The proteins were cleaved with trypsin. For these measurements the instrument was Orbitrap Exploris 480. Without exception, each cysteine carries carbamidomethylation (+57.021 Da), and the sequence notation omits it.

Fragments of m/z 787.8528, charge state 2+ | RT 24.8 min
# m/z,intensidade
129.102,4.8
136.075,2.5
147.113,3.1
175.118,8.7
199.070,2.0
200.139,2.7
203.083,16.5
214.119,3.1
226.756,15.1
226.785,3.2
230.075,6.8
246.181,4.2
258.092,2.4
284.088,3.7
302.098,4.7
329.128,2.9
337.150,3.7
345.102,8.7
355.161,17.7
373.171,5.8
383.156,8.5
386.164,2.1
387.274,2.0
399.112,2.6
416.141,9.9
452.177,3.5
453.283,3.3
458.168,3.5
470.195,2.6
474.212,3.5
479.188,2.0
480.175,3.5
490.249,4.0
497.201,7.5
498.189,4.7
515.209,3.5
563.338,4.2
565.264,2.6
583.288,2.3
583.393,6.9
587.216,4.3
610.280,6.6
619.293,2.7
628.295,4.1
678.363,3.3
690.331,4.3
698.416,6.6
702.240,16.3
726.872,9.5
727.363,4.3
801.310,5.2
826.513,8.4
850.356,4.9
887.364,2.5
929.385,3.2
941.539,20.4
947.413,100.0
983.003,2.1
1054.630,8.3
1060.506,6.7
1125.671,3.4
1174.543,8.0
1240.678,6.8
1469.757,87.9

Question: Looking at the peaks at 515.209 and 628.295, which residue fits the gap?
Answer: The spacing of 113.086 matches leucine or isoleucine (L/I), whose residue mass is 113.084.

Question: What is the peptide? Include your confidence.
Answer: EN[+0.9840]GVNIPCAEEDVK (firm)

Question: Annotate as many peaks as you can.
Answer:
* 129.102 = y1-H2O
* 147.113 = y1
* 246.181 = y2
* 284.088 = b3-H2O
* 302.098 = b3
* 329.128 = int(PCA)
* 383.156 = b4-H2O
* 386.164 = int(N[+0.9840]GVN)
* 458.168 = int(PCAE)
* 474.212 = y8 2+
* 490.249 = y4
* 497.201 = b5-H2O
* 498.189 = b5-NH3
* 515.209 = b5
* 587.216 = int(PCAEE)
* 610.280 = b6-H2O
* 619.293 = y5
* 628.295 = b6
* 690.331 = y6
* 702.240 = int(PCAEED)
* 850.356 = y7
* 947.413 = y8
* 1060.506 = y9
* 1174.543 = y10

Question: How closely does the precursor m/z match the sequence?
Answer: The m/z should be 787.8538 in theory, so the error is -1.2 ppm.

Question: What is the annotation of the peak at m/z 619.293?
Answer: For m/z 619.293, the assignment is y5: the last 5 residues (EEDVK), charge 1+.